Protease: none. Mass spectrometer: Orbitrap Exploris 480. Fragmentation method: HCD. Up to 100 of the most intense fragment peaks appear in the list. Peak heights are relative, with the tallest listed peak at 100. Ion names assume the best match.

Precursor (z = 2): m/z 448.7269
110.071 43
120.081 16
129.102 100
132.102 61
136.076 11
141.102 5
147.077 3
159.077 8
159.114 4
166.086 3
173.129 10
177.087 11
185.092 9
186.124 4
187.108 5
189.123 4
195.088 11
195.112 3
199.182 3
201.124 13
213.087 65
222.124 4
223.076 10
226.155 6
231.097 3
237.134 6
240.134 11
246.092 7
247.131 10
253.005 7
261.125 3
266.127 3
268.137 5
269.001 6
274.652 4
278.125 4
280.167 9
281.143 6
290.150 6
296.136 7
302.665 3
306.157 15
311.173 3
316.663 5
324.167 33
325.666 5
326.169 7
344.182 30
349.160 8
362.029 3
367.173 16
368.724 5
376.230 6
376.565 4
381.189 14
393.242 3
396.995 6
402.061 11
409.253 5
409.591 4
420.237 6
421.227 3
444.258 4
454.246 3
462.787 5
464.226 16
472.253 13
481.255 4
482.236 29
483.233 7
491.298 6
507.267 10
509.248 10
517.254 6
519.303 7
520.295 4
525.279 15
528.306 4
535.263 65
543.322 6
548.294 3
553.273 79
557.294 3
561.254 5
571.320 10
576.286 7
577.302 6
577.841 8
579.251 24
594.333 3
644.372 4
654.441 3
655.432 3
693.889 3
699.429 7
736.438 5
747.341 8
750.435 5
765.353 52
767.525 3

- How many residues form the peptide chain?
  9 residues.

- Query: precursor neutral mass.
  That works out to 895.439 Da: (m/z − 1.00728) × 2.

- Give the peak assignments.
  110.071 is imm. H, 132.102 is y1, 159.077 is int. GT, 159.114 is a2, 185.092 is int. PD-CO, 187.108 is b2, 195.088 is int. HG, 213.087 is int. PD, 237.134 is int. VH, 247.131 is y2, 268.137 is b6-H2O++, 278.125 is int. HGT-H2O, 296.136 is int. HGT, 306.157 is b3-H2O, 316.663 is b7-H2O++, 324.167 is b3, 325.666 is b7++, 326.169 is y3-H2O, 344.182 is y3, 367.173 is int. HGTA, 381.189 is b4, 464.226 is b5-H2O, 482.236 is b5, 525.279 is a6, 535.263 is b6-H2O, 553.273 is b6, 747.341 is b8-H2O, 765.353 is b8

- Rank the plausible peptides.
  SVHGTAPDI - high

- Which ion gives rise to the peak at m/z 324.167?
  m/z 324.167, ion b3, the first 3 residues (SVH), charge 1+.

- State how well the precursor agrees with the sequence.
  The theoretical m/z is 448.7272, which gives an error of -0.8 ppm.

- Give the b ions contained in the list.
  b2, b3, b4, b5, b6, b7 and b8.